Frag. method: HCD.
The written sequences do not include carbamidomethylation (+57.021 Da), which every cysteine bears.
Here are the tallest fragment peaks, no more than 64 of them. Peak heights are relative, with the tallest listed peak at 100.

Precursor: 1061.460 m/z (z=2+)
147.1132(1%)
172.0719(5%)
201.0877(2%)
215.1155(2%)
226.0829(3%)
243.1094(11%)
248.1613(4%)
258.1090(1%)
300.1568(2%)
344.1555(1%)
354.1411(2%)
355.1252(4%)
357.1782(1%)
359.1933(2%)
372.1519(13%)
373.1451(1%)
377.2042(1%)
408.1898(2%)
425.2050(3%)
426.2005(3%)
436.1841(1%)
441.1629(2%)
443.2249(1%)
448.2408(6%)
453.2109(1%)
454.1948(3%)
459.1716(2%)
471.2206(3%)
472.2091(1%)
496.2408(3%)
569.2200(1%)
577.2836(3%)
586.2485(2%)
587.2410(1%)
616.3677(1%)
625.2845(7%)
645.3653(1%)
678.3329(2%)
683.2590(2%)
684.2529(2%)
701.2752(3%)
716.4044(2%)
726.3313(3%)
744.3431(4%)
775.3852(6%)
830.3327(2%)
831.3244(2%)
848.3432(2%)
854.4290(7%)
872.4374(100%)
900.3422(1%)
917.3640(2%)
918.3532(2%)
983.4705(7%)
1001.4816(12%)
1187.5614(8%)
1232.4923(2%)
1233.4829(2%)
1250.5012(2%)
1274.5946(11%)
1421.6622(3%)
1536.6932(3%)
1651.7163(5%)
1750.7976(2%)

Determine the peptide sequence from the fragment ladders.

With m/z 1061.460 and charge 2+, the precursor has a neutral mass of 2120.905 Da.

y series, reading in from the C-terminus, initial value water plus a proton (19.018):
y1 147.1132: +128.0954 = K
y2 248.1613: +101.0481 = T
y3 377.2042: +129.0429 = E
y4 448.2408: +71.0366 = A
y5 577.2836: +129.0428 = E
y6 678.3329: +101.0493 = T
y7 775.3852: +97.0523 = P
y8 872.4374: +97.0522 = P
y9 1001.4816: +129.0442 = E
y10 1187.5614: +186.0798 = W
y11 1274.5946: +87.0332 = S
y12 1421.6622: +147.0676 = F
y13 1536.6932: +115.0310 = D
y14 1651.7163: +115.0231 = D
y15 1750.7976: +99.0813 = V
Step from the last y ion to MH+: 371.12 = a gap, left open

b series, N-terminal residue first, counted from a proton (1.007):
b2 172.0719: +171.0646 = maybe G + N; order not shown
b3 243.1094: +71.0375 = A
b4 372.1519: +129.0425 = E
b5 471.2206: +99.0687 = V
b6 586.2485: +115.0279 = D
b7 701.2752: +115.0267 = D
b8 848.3432: +147.0680 = F
b ion 1250.5012: +402.1580 = a gap, left open

The steps fix [171.0646]AEVDDFSWEPPTEAETK, where a mass stands for residues that they leave open.

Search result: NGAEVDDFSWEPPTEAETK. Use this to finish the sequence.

NG accounts for the 171.0646 gap (calc. 171.064).
The whole peptide comes to 2120.917 Da, against 2120.905 measured.

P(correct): 99%
Ion assignments: 872.4374 -> y8 | 372.1519 -> b4 | 1001.4816 -> y9 | 1274.5946 -> y11 | 243.1094 -> b3 | 1187.5614 -> y10 | 983.4705 -> y9-18 | 625.2845 -> int(PPTEAE) | 854.4290 -> y8-18 | 775.3852 -> y7 | 448.2408 -> y4 | 172.0719 -> b2 | 1651.7163 -> y14 | 248.1613 -> y2 | 355.1252 -> b4-17 | 226.0829 -> b3-17 | 425.2050 -> int(EPPT) | 1421.6622 -> y12 | 577.2836 -> y5 | 471.2206 -> b5 | 496.2408 -> int(PPTEA) | 701.2752 -> b7 | 1536.6932 -> y13 | 454.1948 -> b5-17 | 586.2485 -> b6 | 201.0877 -> int(AE) | 1233.4829 -> b11-17 | 354.1411 -> b4-18 | 359.1933 -> y3-18 | 1232.4923 -> b11-18 | 831.3244 -> b8-17 | 918.3532 -> b9-17 | 683.2590 -> b7-18 | 1750.7976 -> y15 | 459.1716 -> int(EVDD) | 678.3329 -> y6 | 1250.5012 -> b11 | 830.3327 -> b8-18 | 917.3640 -> b9-18 | 848.3432 -> b8 | 215.1155 -> a3 | 684.2529 -> b7-17 | 300.1568 -> int(AEV) | 377.2042 -> y3 | 357.1782 -> int(GAEV) | 258.1090 -> int(GAE) | 147.1132 -> y1 | 443.2249 -> a5 | 344.1555 -> a4 | 569.2200 -> b6-17 | 453.2109 -> b5-18